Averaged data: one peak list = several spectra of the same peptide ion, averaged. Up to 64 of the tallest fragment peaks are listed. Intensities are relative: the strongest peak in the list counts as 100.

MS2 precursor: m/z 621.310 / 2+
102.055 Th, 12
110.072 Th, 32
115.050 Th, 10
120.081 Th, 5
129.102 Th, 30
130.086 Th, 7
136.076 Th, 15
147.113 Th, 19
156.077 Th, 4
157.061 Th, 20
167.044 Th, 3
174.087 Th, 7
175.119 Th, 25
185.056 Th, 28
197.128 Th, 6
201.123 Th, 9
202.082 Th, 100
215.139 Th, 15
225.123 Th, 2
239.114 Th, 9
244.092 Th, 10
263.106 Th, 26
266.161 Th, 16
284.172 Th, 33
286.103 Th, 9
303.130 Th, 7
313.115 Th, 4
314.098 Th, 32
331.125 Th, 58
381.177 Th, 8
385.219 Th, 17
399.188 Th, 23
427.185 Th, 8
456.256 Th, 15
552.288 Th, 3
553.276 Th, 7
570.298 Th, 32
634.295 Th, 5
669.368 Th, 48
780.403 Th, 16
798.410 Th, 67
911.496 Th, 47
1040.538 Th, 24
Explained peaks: y1+ (147.113); y2+ (284.172); y3+ (385.219); y4+ (456.256); y5+ (570.298); y6+ (669.368); y7+ (798.410); y8+ (911.496); y9+ (1040.538); b2+ (202.082); b3+ (331.125); y1-H2O+ (129.102); y1-NH3+ (130.086); y2-H2O+ (266.161); y5-H2O+ (552.288); y5-NH3+ (553.276); y7-H2O+ (780.403); b2-NH3+ (185.056); b3-H2O+ (313.115); b3-NH3+ (314.098); b4-NH3+ (427.185); a2+ (174.087); a3+ (303.130); internal TH (239.114); internal NE (244.092); imm. E (102.055); imm. H (110.072)
Peptide: SNELEVNATHK 0.99
Explained intensity: 79%; Species: Escherichia coli; Stretches of unproven order: S1-N2

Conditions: Taxonomy: Escherichia coli. MS2 fragmentation method: HCD.